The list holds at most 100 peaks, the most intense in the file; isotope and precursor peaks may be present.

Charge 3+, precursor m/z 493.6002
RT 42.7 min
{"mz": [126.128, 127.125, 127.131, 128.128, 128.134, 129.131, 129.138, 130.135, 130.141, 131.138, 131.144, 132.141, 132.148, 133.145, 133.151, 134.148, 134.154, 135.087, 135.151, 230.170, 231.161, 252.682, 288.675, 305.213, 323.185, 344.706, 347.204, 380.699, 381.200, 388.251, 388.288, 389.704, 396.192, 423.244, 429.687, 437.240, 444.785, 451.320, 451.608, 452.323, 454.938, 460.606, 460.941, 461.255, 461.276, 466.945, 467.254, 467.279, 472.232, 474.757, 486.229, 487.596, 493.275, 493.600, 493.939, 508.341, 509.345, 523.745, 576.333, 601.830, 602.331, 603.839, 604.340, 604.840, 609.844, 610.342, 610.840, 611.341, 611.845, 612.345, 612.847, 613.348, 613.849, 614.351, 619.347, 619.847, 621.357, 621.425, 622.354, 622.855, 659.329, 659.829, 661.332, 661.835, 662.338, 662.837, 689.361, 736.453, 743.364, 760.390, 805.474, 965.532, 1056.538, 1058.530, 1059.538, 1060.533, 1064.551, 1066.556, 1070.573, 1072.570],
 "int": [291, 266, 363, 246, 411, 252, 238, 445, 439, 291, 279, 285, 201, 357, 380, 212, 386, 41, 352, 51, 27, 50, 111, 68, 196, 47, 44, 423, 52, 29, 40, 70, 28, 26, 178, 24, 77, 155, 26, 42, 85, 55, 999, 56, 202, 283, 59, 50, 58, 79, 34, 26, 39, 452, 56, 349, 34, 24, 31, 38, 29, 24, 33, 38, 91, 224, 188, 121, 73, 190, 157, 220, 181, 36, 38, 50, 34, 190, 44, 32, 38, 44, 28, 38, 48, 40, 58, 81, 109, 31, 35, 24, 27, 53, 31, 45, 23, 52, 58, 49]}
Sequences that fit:
- [TMTpro]-RDS[Phospho]DLGK[TMTpro], 0.99
Mods: a TMTpro tag on the N-terminus, phosphorylation on S3 and a TMTpro tag on K7 | Monoisotopic mass: 1477.7787 Da | Matched intensity: 71% | Species: Homo sapiens | Neutral mass: 1477.779 Da | Order taken from the database: none
What each peak is: 451.320 (y1+); 508.341 (y2+); 621.425 (y3+); 736.453 (y4+); 231.161 (b1++); 288.675 (b2++); 429.687 (b4++); 486.229 (b5++); 805.474 (y5-H3PO4+); 323.185 (b3-H3PO4++); 760.390 (b4-H3PO4+); 380.699 (b4-H3PO4++); 437.240 (b5-H3PO4++); 460.941 (precursor-H3PO4+++); 487.596 (precursor-H2O+++); 493.600 (precursor+++); 305.213 (intact tag); 126.128 (reporter ion); 127.125 (reporter ion); 127.131 (reporter ion); 128.128 (reporter ion); 128.134 (reporter ion); 129.131 (reporter ion); 129.138 (reporter ion); 130.135 (reporter ion); 130.141 (reporter ion); 131.138 (reporter ion); 131.144 (reporter ion); 132.141 (reporter ion); 132.148 (reporter ion); 133.145 (reporter ion); 133.151 (reporter ion); 134.148 (reporter ion); 134.154 (reporter ion); 135.151 (reporter ion); 381.200 (b4-H3PO4++ iso1); 452.323 (y1+ iso1); 461.276 (precursor-H3PO4+++ iso1); 493.939 (precursor+++ iso1); 509.345 (y2+ iso1)

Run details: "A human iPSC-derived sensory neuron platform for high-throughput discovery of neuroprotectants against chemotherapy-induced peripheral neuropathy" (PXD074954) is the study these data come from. The sample originates from Homo sapiens. Recorded for this sample: run type: fraction series; extract: Fe-NTA phosphopeptide enrichment; fraction: 4. Proteins were proteolysed with trypsin. The measurements used Orbitrap Ascend as the mass spectrometer and HCD for fragmentation.